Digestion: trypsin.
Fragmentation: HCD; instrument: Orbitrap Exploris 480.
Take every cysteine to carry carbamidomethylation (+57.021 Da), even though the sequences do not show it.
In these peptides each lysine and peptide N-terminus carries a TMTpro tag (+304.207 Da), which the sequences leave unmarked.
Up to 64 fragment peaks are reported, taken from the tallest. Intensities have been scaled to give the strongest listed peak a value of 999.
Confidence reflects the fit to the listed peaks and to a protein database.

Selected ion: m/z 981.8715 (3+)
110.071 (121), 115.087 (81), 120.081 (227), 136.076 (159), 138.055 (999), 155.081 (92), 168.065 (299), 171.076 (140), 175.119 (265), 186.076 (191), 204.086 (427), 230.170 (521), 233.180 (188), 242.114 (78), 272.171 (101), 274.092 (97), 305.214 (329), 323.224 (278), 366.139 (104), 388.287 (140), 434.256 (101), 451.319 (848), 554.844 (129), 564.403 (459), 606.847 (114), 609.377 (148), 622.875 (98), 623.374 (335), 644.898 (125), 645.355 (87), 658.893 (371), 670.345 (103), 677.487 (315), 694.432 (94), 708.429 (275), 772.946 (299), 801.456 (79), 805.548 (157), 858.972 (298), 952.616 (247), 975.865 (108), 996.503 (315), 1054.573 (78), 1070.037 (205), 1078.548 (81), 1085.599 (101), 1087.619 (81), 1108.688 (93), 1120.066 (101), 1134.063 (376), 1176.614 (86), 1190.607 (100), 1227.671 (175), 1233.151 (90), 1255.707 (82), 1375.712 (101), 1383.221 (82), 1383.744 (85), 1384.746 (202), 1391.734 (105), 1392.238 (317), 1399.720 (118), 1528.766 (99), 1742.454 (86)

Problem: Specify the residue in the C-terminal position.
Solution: Lysine [K].

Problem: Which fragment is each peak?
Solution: {"451.319": "y(1) +K", "564.403": "y(2) +L", "677.487": "y(3) +L", "805.548": "y(4) +Q", "952.616": "y(5) +F", "1227.671": "y(7) +CD", "1399.720": "y(9) +GD", "1528.766": "y(10) +E", "434.256": "b(1) +Q[Deamidated]", "1108.688": "b(4) +LKE", "554.844": "b(4)(2+)", "623.374": "b(5)(2+) +H", "658.893": "b(6)(2+) +A", "708.429": "b(7)(2+) +V", "772.946": "b(8)(2+) +E", "801.456": "b(9)(2+) +G", "858.972": "b(10)(2+) +D", "996.503": "b(12)(2+) +CD", "1070.037": "b(13)(2+) +F", "1134.063": "b(14)(2+) +Q", "1190.607": "b(15)(2+) +L", "975.865": "prec-H2O(3+)", "110.071": "Imm-H", "120.081": "Imm-F", "305.214": "intact tag"}

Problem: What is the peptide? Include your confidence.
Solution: Q[Deamidated]LKEHAVEGDCDFQLLK
Estimated probability: 0.99

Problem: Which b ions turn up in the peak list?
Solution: b1, b4, b5, b6, b7, b8, b9, b10, b12, b13, b14 and b15.

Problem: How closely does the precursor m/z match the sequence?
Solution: The error is -2.3 ppm relative to the theoretical m/z of 981.8737.